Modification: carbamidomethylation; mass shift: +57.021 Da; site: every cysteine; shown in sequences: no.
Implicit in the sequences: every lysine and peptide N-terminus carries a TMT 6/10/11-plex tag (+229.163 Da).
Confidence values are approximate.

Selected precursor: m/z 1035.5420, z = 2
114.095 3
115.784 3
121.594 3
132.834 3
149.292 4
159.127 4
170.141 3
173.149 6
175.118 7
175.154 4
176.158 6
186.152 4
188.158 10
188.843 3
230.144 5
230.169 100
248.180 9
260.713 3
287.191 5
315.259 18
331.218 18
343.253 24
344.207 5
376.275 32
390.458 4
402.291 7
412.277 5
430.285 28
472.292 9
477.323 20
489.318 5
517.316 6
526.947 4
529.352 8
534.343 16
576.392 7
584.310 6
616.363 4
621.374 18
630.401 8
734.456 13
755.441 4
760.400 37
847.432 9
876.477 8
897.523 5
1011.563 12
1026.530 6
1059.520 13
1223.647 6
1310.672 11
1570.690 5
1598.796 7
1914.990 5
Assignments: 376.275 y1 +K, 477.323 y2 +T, 534.343 y3 +G, 621.374 y4 +S, 734.456 y5 +L, 897.523 y6 +Y, 1011.563 y7 +N, 1223.647 y9 +PD, 1310.672 y10 +S, 343.253 b1 +I, 430.285 b2 +S, 517.316 b3 +S, 760.400 b5 +QD, 847.432 b6 +S, 1059.520 b8 +PD, 412.277 b2-H2O, 315.259 a1, 402.291 a2, 489.318 a3, 1026.530 p-H2O++, 230.169 intact tag
Top hit: ISSQDSPDNYLSGTK
How sure: almost certain, 99%
Modified residues: only the fixed ones; Theoretical neutral mass: 2069.0683 Da; Matched intensity: 68%; Precursor neutral mass: 2069.069 Da

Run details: Species in the dataset: Homo sapiens and Mus musculus. Lysis, reduction/alkylation, SP3 trypsin digestion, TMT isobaric labelling, pooling, offline high pH reversed-phase fractionation; nanoLC C18 with DDA on Orbitrap Fusion Lumos, positive mode. Sample details: method: TMT isobaric labelling, high pH reversed-phase fractionation, nanoLC-MS/MS DDA; fraction: fraction 11. Proteins were proteolysed with trypsin. How were the ions fragmented? By HCD.